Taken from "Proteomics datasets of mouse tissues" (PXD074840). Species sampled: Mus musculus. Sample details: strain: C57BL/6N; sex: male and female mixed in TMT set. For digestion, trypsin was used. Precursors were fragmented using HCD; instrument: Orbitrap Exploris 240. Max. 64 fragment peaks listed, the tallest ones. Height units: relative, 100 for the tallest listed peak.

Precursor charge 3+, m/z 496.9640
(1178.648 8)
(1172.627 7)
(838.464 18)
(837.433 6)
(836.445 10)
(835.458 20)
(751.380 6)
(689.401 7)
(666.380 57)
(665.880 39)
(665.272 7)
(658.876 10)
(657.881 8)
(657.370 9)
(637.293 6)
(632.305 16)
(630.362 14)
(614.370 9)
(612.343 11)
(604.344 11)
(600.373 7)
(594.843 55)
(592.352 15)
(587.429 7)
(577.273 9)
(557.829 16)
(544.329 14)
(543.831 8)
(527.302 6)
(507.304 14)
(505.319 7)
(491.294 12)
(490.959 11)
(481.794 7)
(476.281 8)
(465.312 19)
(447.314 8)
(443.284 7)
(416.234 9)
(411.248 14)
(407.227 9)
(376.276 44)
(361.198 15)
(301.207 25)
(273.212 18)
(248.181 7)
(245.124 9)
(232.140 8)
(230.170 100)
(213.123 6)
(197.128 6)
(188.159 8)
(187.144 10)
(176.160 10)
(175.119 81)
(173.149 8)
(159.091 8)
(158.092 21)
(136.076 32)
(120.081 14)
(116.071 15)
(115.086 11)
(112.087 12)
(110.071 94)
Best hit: (+229.16)-APEK(+229.16)ETISR
Probability correct: 99%
PTMs: a TMT 6/10/11-plex tag on the N-terminus and a TMT 6/10/11-plex tag on K4; Elemental formula: C59[13C]8H115N15[15N]2O20; Calculated mass: 1487.8713 Da; Error: -0.8 ppm; Intensity explained: 37%; Cleavages seen: 6 of 8; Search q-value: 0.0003; Protein's organism: Mus musculus; Precursor neutral mass: 1487.870 Da; Order not fixed by the main ion series: P2-E3, K4-E5
Annotation:
- 230.170: intact tag
- 175.119: y1
- 594.843: y8^2
- 301.207: b1
- 158.092: y1-NH3
- 273.212: a1
- 557.829: b6^2
- 507.304: b5^2
- 491.294: precursor-H2O^3 M+1
- 112.087: immonium R-NH3
- 490.959: precursor-H2O^3
- 614.370: b7^2
- 245.124: y2-NH3
- 657.881: b8^2
- 476.281: y4
- 481.794: y6^2
- 527.302: b3